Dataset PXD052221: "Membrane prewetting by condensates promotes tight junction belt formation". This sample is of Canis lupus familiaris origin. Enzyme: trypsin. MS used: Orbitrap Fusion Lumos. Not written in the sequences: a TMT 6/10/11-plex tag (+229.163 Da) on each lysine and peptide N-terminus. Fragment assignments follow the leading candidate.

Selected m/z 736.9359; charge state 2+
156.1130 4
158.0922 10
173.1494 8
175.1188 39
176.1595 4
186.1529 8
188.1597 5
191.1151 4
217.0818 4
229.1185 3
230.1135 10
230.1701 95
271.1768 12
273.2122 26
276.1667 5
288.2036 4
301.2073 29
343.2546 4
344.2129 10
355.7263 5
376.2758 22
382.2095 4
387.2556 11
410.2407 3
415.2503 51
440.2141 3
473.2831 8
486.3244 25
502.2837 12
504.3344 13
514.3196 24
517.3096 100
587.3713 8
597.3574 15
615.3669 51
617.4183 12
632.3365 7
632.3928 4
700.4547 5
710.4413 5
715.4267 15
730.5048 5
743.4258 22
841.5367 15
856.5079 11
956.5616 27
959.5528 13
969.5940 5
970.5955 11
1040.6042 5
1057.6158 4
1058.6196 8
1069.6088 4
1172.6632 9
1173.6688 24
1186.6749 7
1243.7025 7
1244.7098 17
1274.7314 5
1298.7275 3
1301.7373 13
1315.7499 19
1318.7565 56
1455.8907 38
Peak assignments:
175.12,y1 +R
288.20,y2 +I
517.31,y4 +TQ
632.34,y5 +D
959.55,y8 +TIL
1058.62,y9 +V
1172.66,y10 +N
301.21,b1 +A
415.25,b2 +N
514.32,b3 +V
615.37,b4 +T
841.54,b6 +IL
956.56,b7 +D
1057.62,b8 +T
158.09,y1-NH3
271.18,y2-NH3
1040.60,y9-H2O
597.36,b4-H2O
710.44,b5-H2O
273.21,a1
387.26,a2
486.32,a3
587.37,a4
217.08,internal DT
229.12,internal LD
230.11,internal TQ
230.17,intact tag
Top hit: ANVTILDTQIR, probability 99%
Mods: only the fixed ones; Precursor mass error: +0.8 ppm; Explained intensity: 60%; Cleavages seen: 9 of 10; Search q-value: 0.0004; Source protein: Myoferlin (MYOF, A0A8C0N0J5); Protein positions: 700-710; Species: Canis lupus; Measured neutral mass: 1471.857 Da; Order not shown by the fragments: none